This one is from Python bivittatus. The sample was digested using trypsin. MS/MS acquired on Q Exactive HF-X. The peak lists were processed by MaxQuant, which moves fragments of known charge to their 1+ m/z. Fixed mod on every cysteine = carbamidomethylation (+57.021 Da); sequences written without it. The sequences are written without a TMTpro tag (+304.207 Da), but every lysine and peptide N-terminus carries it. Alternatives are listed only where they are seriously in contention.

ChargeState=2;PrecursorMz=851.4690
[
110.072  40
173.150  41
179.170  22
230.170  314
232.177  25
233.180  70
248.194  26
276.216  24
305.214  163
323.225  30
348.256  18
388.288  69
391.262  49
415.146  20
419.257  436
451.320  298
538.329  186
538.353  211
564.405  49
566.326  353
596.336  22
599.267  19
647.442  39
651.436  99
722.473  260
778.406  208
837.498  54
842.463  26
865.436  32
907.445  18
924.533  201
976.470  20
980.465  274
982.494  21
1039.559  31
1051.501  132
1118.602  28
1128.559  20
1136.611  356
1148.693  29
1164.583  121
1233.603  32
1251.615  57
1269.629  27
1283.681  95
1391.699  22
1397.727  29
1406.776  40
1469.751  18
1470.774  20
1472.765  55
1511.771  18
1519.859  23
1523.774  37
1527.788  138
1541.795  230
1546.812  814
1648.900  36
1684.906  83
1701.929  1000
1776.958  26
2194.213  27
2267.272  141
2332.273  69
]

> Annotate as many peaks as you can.
451.320 [y1], 538.353 [y2], 651.436 [y3], 722.473 [y4], 837.498 [y5], 924.533 [y6], 1039.559 [y7], 1136.611 [y8], 1283.681 [y9], 419.257 [b1], 566.326 [b2], 778.406 [b4], 865.436 [b5], 980.465 [b6], 1051.501 [b7], 1164.583 [b8], 1251.615 [b9], 1118.602 [y8-H2O], 1233.603 [b9-H2O], 391.262 [a1], 538.329 [a2], 842.463 [precursor-H2O++], 1701.929 [precursor], 415.146 [int(PDSD)], 599.267 [int(PDSDAL)], 305.214 [cleaved tag]

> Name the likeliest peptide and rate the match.
NFPDSDALSK (0.99)

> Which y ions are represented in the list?
y1, y2, y3, y4, y5, y6, y7, y8 and y9.

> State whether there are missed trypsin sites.
Missed cleavages: none.